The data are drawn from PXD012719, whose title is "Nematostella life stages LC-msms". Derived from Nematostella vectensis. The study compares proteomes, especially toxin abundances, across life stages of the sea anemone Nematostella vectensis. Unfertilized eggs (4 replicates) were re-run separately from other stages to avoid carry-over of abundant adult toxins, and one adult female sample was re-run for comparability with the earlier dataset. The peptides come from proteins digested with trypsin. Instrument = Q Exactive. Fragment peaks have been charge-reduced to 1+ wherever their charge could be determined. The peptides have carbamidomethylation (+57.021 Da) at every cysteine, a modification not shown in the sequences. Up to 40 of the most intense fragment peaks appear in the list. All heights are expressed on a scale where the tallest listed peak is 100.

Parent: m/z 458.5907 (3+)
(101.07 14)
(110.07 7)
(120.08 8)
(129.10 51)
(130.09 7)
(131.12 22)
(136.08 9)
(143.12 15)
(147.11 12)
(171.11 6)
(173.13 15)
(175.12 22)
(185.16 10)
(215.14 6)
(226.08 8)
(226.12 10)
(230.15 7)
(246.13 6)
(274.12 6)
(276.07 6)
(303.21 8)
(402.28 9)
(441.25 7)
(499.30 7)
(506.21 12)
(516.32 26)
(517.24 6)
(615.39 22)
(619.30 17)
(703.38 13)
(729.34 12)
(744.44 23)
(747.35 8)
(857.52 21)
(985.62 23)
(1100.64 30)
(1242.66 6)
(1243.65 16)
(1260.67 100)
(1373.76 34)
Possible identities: {"LCDKLEVNVKR": "confident"}
Precursor error: +0.4 ppm; Share of listed intensity explained: 57%; Taxon: Nematostella vectensis; Neutral mass: 1372.750 Da; Order taken from the database: none
Peak annotations:
- y1, 175.12
- a2, 246.13
- b2, 274.12
- internal CD, 276.07
- y2, 303.21
- y3, 402.28
- y4-NH3, 499.30
- y4, 516.32
- b4, 517.24
- y5, 615.39
- y6, 744.44
- y7, 857.52
- y8, 985.62
- y9, 1100.64
- y10-H2O, 1242.66
- y10-NH3, 1243.65
- y10, 1260.67
- precursor, 1373.76